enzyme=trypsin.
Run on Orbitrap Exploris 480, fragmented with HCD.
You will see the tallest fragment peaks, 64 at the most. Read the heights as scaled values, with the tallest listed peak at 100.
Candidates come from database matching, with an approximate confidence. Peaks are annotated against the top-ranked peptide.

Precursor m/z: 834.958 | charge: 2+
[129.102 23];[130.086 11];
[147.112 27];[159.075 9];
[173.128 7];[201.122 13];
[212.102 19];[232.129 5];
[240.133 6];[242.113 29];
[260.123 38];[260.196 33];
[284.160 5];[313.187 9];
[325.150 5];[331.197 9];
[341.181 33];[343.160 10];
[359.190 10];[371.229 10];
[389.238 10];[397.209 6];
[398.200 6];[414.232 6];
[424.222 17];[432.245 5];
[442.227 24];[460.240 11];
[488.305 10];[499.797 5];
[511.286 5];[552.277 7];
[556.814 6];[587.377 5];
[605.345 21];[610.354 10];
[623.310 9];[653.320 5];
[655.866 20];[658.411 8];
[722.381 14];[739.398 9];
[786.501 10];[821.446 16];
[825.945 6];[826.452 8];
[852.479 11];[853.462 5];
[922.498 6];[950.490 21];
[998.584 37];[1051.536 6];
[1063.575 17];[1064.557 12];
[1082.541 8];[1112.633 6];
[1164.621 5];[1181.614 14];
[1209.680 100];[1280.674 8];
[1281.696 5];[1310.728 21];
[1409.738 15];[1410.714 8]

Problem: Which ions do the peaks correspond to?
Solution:
129.102,y1-H2O
130.086,y1-NH3
147.112,y1
159.075,b2
173.128,internal TV-CO
201.122,internal TV
212.102,internal PN
232.129,a3
242.113,b3-H2O
260.123,b3
260.196,y2
331.197,a4
341.181,b4-H2O
359.190,b4
371.229,y3-H2O
389.238,y3
414.232,internal DKAV
432.245,a5
442.227,b5-H2O
460.240,b5
488.305,y4
499.797,y9^2+
511.286,internal PDKAV
552.277,internal PNPDK
556.814,y10^2+
587.377,y5
605.345,y11^2+
610.354,internal PDKAVV
623.310,internal PNPDKA
653.320,b7-H2O
655.866,y12^2+
658.411,y6
786.501,y7
825.945,precursor-H2O^2+
826.452,precursor-NH3^2+
998.584,y9
1082.541,b11
1112.633,y10
1181.614,b12
1209.680,y11
1280.674,b13
1310.728,y12
1409.738,b14

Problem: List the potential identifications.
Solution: TGTVTPNPDKAVVEIK
How sure: very strong
Lower-ranked matches: none

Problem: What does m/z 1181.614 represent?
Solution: m/z 1181.614 is identified as b12, representing the first 12 residues (TGTVTPNPDKAV), charge 1+.